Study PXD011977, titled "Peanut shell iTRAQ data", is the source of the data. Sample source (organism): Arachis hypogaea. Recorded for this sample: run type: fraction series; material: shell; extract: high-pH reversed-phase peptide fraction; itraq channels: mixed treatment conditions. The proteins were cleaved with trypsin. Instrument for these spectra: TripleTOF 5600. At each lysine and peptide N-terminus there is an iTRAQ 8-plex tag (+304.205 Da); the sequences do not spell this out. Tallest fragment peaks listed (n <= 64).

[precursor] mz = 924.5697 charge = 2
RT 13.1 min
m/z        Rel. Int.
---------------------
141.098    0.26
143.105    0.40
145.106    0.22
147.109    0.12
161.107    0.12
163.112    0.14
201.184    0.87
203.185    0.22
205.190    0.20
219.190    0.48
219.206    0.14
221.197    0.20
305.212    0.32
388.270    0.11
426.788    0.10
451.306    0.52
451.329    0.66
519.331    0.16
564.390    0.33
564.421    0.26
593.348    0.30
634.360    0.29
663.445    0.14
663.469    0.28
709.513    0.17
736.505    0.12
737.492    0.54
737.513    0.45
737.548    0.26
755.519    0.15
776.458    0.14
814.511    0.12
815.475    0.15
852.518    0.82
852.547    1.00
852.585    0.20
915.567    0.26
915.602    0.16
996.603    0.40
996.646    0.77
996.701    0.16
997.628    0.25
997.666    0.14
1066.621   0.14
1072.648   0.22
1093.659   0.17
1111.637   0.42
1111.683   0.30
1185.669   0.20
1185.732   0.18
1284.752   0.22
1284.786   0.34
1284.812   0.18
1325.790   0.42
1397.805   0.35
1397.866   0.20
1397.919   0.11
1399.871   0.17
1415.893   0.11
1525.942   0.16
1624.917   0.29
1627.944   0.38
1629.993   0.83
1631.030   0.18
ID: KN(+0.98)GYIVIK, confident, 98%
Formula: C65[13C]21H146N19[15N]3O21 | Error: -21.6 ppm | Explained intensity: 29% | Bond coverage: 6 of 7 | Observed mass: 1847.125 Da | Order not shown by the fragments: G3-Y4
Ion assignments:
mz,ion
305.212,intact tag
451.329,y1
593.348,b5(2+)
663.469,y3
709.513,a1
737.513,b1
852.547,b2
915.567,precursor-H2O(2+)
996.646,y6
1072.648,b4
1111.683,y7
1185.732,b5
1284.786,b6
1397.866,b7